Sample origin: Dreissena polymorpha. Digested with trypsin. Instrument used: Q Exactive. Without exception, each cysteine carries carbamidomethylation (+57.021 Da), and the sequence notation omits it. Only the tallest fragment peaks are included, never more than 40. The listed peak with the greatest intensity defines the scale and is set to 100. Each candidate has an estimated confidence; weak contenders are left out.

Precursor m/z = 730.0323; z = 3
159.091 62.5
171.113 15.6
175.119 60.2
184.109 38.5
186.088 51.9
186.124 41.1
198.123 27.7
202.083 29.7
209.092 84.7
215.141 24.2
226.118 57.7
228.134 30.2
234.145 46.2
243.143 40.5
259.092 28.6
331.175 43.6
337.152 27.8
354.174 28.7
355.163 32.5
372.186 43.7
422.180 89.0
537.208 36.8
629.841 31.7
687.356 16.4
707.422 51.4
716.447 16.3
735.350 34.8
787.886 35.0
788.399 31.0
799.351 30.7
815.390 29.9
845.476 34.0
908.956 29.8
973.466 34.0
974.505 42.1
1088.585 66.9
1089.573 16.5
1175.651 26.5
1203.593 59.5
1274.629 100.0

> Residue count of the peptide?
The peptide is 19 residues long.

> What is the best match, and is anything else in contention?
* NKEELSNVADNEEVRNLSK 99%

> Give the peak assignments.
- 234.15: y2
- 716.45: y6
- 845.48: y7
- 1088.59: y9
- 1203.59: y10
- 1274.63: y11
- 687.36: y12 2+
- 787.89: y14 2+
- 908.96: y16 2+
- 973.47: y17 2+
- 243.14: b2
- 372.19: b3
- 815.39: b7
- 226.12: b2-NH3
- 354.17: b3-H2O
- 355.16: b3-NH3
- 171.11: internal VA
- 202.08: internal SN
- 228.13: internal NL
- 259.09: internal EE